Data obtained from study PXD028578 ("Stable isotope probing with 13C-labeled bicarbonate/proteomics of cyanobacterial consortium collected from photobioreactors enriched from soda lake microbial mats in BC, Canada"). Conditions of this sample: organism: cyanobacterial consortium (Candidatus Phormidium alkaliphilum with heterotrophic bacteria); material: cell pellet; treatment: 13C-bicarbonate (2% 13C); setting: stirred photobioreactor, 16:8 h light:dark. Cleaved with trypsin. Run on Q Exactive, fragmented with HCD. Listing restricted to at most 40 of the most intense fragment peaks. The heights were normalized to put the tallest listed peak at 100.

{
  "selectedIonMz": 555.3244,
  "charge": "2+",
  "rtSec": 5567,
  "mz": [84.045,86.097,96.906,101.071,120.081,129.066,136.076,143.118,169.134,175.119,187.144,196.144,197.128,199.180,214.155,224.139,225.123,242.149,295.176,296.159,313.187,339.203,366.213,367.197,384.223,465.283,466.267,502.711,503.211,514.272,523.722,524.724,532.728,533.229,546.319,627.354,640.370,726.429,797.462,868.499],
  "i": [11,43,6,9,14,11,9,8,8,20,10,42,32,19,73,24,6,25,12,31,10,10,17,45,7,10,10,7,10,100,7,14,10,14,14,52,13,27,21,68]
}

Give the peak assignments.
175.119 -> y1, 514.272 -> y5, 627.354 -> y6, 726.429 -> y7, 797.462 -> y8, 868.499 -> y9, 242.149 -> b2, 313.187 -> b3, 384.223 -> b4, 224.139 -> b2-H2O, 225.123 -> b2-NH3, 295.176 -> b3-H2O, 296.159 -> b3-NH3, 366.213 -> b4-H2O, 367.197 -> b4-NH3, 465.283 -> b5-H2O, 466.267 -> b5-NH3, 101.071 -> a1, 214.155 -> a2, 546.319 -> parent-H2O++, 129.066 -> internal AG, 339.203 -> internal LPAG, 84.045 -> imm(Q-NH3), 86.097 -> imm(L/I)

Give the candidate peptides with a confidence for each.
#1 QIAAVLPAGNR (very strong)

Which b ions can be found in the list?
b2, b3 and b4.

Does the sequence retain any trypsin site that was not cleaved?
Zero.